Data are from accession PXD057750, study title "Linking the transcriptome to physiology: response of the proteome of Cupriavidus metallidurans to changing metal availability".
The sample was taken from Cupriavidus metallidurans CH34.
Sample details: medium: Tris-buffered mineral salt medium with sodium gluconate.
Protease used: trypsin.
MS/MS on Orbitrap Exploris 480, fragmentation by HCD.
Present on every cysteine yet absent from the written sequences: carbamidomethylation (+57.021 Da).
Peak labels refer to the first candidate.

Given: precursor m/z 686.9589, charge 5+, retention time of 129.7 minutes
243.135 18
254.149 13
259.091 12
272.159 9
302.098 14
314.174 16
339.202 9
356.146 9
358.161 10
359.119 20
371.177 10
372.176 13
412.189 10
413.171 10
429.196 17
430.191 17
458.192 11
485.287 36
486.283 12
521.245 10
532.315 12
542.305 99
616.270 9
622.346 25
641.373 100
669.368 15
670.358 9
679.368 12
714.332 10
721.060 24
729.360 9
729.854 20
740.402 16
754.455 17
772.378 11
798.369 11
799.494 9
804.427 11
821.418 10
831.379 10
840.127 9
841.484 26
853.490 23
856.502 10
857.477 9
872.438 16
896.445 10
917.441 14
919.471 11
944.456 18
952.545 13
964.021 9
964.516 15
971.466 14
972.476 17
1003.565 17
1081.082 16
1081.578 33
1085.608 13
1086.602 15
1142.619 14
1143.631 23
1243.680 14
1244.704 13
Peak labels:
532.315: y6
669.368: y7 +H
740.402: y8 +A
853.490: y9 +I
952.545: y10 +V
1243.680: y13 +PGH
622.346: y13^2+
679.368: y14^2+ +N
964.021: y19^2+
1081.082: y21^2+ +PH
721.060: y21^3+
302.098: b3 +DGE
359.119: b4 +G
458.192: b5 +V
670.358: y14-18^2+
430.191: a5
254.149: internal VTA-18
272.159: internal VTA
358.161: internal DIE
429.196: internal ADIE
964.516: y19^2+ M+1
1081.578: y21^2+ M+1
Peptide matches:
* DGEGVVTAADIELPHDVEIINPGHVIAHLSAGGK | probable
Molecular formula: C150H240N42O50; Monoisotopic mass: 3429.7528 Da; Explained intensity: 32%; Bond coverage: 12 of 33; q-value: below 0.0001; Taxon: Cupriavidus metallidurans; Observed mass: 3429.758 Da; Order not shown by the fragments: D1-E3, V6-L13, P14-H15, D16-I20, P22-H24, L29-K34
Likely co-fragmented peptide: AELADDVTVGPFSIVGPNVR [z=3] - y5 542.305, y6 641.373, b7 714.332, y7 754.455, y8 841.484, b10 971.466, y10 1085.608